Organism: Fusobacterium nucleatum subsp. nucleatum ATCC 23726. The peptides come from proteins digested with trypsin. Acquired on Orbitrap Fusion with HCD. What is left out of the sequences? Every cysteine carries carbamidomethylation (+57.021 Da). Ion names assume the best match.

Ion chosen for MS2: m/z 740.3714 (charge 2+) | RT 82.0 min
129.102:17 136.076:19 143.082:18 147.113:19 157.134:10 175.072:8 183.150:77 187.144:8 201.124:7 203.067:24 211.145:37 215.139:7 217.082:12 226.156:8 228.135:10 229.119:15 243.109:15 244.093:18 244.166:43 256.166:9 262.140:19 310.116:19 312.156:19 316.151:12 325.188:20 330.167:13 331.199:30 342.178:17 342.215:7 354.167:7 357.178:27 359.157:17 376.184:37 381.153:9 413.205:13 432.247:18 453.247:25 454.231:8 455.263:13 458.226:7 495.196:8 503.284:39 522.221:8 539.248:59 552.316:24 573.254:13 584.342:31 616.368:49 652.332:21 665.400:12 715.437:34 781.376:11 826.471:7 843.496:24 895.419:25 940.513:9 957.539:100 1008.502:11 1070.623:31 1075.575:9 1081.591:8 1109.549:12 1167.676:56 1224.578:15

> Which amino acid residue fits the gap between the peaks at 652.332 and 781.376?
The distance between the peaks is 129.044, which fits the residue mass of glutamate (E), 129.043.

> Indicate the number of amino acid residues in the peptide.
13 residues.

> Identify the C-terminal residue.
Lysine, written K.

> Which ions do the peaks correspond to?
| m/z | ion |
|---|---|
| 539.248 | y4 |
| 376.184 | y3 |
| 357.178 | int. LNE |
| 895.419 | y7 |
| 652.332 | y5 |
| 136.076 | imm Y |
| 262.140 | y2 |
| 312.156 | int. IDT-18 |
| 147.113 | y1 |
| 143.082 | b2 |
| 129.102 | y1-18 |
| 359.157 | y3-17 |
| 1224.578 | y10 |
| 330.167 | int. IDT |
| 1109.549 | y9 |
| 781.376 | y6 |
| 1008.502 | y8 |
| 256.166 | b3 |
| 522.221 | y4-17 |
| 454.231 | b5-18 |
| 458.226 | int. TLNE |

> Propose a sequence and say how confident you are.
AAIDTLNEIYNDK - firm